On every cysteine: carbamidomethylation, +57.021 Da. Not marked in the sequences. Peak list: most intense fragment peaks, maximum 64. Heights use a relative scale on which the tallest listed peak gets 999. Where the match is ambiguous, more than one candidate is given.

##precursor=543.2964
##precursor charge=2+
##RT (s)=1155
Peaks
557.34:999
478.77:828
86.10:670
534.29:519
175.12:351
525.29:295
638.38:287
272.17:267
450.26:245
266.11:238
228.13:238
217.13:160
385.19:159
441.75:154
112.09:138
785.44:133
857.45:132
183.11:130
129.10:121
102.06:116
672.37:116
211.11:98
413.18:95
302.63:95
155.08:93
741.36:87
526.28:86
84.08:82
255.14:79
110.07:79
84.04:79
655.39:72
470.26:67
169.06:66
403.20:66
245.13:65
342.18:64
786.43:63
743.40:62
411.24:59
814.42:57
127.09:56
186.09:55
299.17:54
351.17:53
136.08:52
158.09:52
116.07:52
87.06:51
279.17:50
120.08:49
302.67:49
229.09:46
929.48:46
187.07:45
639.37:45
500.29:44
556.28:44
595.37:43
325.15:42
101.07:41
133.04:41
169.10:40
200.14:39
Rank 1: EGPFLNRPR
Estimated probability: 0.99
PTMs: none
Monoisotopic mass: 1084.5778 Da
Precursor mass error: +0.4 ppm
Explained intensity: 64%
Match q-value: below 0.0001
Source protein: Coatomer subunit gamma (EmuJ_000129600, A0A087VZ69)
Precursor neutral mass: 1084.578 Da
Peak assignments:
mz,ion
175.12,y1 +R
272.17,y2 +P
655.39,y5 +LNR
450.26,y7^2 +PF
478.77,y8^2 +G
187.07,b2 +EG
814.42,b7
158.09,y1-17
255.14,y2-17
411.24,y3-17
525.29,y4-17
638.38,y5-17
785.44,y6-17
441.75,y7-17^2
470.26,y8-17^2
169.06,b2-18
266.11,b3-18
413.18,b4-18
102.06,a1
786.43,a7
534.29,parent-18^2
127.09,internal GP-28
155.08,internal GP
200.14,internal LN-28
217.13,internal PF-28
228.13,internal LN
245.13,internal PF
84.04,immonium E-18
86.10,immonium L/I
87.06,immonium N
112.09,immonium R-17
120.08,immonium F

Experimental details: Sample organism: Echinococcus multilocularis. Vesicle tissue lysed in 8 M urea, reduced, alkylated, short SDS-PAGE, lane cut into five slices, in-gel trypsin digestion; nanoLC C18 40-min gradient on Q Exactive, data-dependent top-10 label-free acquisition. Recorded for this sample: material: metacestode vesicle tissue; method: nanoLC C18, Q Exactive, data-dependent label-free. The digestion used trypsin. Fragmentation: HCD.